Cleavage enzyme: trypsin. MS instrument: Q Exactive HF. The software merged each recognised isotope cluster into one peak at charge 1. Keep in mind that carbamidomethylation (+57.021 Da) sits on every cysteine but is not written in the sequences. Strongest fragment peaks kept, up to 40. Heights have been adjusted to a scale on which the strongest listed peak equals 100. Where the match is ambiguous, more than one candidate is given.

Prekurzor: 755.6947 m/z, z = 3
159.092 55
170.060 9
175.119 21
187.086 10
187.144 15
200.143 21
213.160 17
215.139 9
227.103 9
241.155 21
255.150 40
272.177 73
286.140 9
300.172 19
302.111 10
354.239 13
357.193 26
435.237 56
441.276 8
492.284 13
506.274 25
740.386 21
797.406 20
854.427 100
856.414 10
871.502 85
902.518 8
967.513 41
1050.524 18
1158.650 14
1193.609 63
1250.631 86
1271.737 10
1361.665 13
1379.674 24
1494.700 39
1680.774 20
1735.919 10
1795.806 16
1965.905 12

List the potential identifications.
WLGLDWDEGPEIGGPHAPYR, 99%

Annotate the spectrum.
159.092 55 [imm(W)]
170.060 9 [n/a]
175.119 21 [y1]
187.086 10 [n/a]
187.144 15 [n/a]
200.143 21 [n/a]
213.160 17 [n/a]
215.139 9 [n/a]
227.103 9 [int PE]
241.155 21 [n/a]
255.150 40 [n/a]
272.177 73 [a2]
286.140 9 [int GLD]
300.172 19 [b2]
302.111 10 [n/a]
354.239 13 [n/a]
357.193 26 [b3]
435.237 56 [y3]
441.276 8 [n/a]
492.284 13 [n/a]
506.274 25 [y4]
740.386 21 [y6]
797.406 20 [y7]
854.427 100 [y8]
856.414 10 [n/a]
871.502 85 [n/a]
902.518 8 [n/a]
967.513 41 [y9]
1050.524 18 [n/a]
1158.650 14 [n/a]
1193.609 63 [y11]
1250.631 86 [y12]
1271.737 10 [n/a]
1361.665 13 [y13-H2O]
1379.674 24 [y13]
1494.700 39 [y14]
1680.774 20 [y15]
1735.919 10 [n/a]
1795.806 16 [y16]
1965.905 12 [y18]

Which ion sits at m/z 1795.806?
The ion observed at m/z 1795.806 is y16. It represents the last 16 residues (DWDEGPEIGGPHAPYR), charge 1+.